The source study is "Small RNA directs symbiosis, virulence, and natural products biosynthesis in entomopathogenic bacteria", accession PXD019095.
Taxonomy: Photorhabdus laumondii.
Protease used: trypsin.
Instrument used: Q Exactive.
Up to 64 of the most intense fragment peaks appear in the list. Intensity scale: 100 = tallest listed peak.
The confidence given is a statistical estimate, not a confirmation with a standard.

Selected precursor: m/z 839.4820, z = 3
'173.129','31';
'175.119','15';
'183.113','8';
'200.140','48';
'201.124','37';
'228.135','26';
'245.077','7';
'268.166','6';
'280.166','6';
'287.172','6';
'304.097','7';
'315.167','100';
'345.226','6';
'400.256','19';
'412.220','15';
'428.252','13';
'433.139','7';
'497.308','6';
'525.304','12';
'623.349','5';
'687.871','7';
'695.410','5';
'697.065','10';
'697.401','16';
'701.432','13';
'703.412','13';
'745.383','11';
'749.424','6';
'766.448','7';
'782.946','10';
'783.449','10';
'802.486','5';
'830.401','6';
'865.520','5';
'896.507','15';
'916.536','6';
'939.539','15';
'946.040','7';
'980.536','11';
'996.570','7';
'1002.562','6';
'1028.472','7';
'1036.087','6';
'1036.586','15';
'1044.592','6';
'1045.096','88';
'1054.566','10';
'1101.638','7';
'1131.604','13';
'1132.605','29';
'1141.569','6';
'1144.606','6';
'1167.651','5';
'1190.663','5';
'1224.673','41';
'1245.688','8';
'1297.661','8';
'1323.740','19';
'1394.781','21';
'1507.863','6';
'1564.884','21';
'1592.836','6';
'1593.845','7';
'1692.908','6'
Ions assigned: a2 at 173.129 | y1 at 175.119 | b2-H2O at 183.113 | int LN-CO at 200.140 | b2 at 201.124 | int LN at 228.135 | a3 at 287.172 | b3 at 315.167 | a4 at 400.256 | int PTVN at 412.220 | b4 at 428.252 | a5 at 497.308 | b5 at 525.304 | y6 at 703.412 | y15²⁺ at 782.946 | y15²⁺ isotope at 783.449 | y7 at 802.486 | y17²⁺ at 896.507 | y8 at 939.539 | y18²⁺ at 946.040 | y19²⁺ at 996.570 | y20-H2O²⁺ at 1036.087 | y20-H2O²⁺ isotope at 1036.586 | y20²⁺ at 1045.096 | y9 at 1054.566 | y21²⁺ at 1101.638 | y10 at 1167.651 | y11 at 1224.673 | y12 at 1323.740 | y13 at 1394.781 | y14 at 1507.863 | y15 at 1564.884
Peptide call: SLNIPTVNLGLAVGLDHVSNTLIR, probability 99%
PTMs: none
Calculated mass: 2515.4122 Da
Bond coverage: 17 of 23
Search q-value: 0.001
Protein match: Penicillin-binding protein 1B (mrcB, A0A6L9JU33)
Taxon: Photorhabdus laumondii
Precursor neutral mass: 2515.424 Da
Specificity: one end was not made by the enzyme